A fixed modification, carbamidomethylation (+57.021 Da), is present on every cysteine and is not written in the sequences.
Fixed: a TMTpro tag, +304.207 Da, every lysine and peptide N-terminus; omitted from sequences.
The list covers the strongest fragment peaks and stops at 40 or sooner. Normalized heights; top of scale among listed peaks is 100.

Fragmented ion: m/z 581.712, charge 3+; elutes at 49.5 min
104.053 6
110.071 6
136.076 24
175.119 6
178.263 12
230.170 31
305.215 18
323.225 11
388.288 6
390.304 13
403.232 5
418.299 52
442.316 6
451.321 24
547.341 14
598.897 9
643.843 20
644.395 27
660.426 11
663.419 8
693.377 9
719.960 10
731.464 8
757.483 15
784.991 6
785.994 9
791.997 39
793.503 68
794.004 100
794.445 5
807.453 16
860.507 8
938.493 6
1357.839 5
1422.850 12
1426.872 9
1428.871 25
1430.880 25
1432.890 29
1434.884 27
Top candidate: LELAEKK (50%) / LEIAEKK (50%)
Neutral mass: 1742.114 Da
Assignments, taking the likeliest candidate:
| m/z | ion |
|---|---|
| 451.321 | y1+ +K |
| 442.316 | y2++ +K |
| 598.897 | y5++ +LAE |
| 663.419 | y6++ +E |
| 418.299 | b1+ +L |
| 547.341 | b2+ +E |
| 660.426 | b3+ +L |
| 731.464 | b4+ +A |
| 860.507 | b5+ +E |
| 390.304 | a1+ |
| 305.215 | tag ion |

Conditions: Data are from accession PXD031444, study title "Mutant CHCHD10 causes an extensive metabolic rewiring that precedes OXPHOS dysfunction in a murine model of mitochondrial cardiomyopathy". This one is from Mus musculus. Recorded for this sample: material: heart. enzyme=trypsin. Instrument used: Orbitrap Fusion Lumos. Fragmentation used: HCD.